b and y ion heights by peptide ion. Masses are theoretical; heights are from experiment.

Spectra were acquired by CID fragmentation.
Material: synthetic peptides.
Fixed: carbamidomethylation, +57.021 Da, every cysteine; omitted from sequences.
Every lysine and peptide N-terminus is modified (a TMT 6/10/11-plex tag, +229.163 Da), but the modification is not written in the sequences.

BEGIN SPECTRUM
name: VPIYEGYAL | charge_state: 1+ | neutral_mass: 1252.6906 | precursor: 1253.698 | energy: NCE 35
m/z	RelativeIntensity	Ion
426.291	2	b2
539.375	18	b3
552.266	1	y5
702.439	21	b4
715.330	5	y6
831.481	56	b5
888.503	31	b6
925.467	62	y8
1051.566	100	b7
1122.603	98	b8
END SPECTRUM

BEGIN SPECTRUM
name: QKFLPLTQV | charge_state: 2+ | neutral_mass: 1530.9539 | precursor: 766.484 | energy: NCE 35
m/z	RelativeIntensity	Ion
347.193	5	y3
358.229	5	b1
488.323	48	b4(2+)
536.850	7	b5(2+)
557.329	33	y5
593.392	32	b6(2+)
643.915	37	b7(2+)
670.413	4	y6
707.945	100	b8(2+)
715.487	5	b2
862.555	16	b3
975.639	73	b4
1174.740	3	y8
1185.776	12	b6
1286.824	9	b7
END SPECTRUM

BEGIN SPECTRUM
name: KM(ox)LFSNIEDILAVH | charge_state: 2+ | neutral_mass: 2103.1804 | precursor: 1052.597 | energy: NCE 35
m/z	RelativeIntensity	Ion
439.266	1	y4
552.350	3	y5
587.428	1	b1
654.891	2	b7(2+)
719.412	3	b8(2+)
776.926	33	b9(2+)
833.468	21	b10(2+)
890.010	48	b11(2+)
925.529	100	b12(2+)
975.063	36	b13(2+)
994.616	2	b4
1308.775	1	b7
1437.818	2	b8
1552.844	5	b9
1665.929	2	b10
1779.013	2	b11
1850.050	3	b12
1949.118	4	b13
END SPECTRUM

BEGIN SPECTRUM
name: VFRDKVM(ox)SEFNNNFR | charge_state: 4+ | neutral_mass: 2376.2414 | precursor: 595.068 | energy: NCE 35
m/z	RelativeIntensity	Ion
522.962	33	b9(3+)
544.279	17	y11(3+)
550.273	17	y4
648.013	33	b12(3+)
664.316	50	y5
686.028	50	b13(3+)
719.418	100	b8(2+)
735.051	33	b14(3+)
811.385	33	y6
END SPECTRUM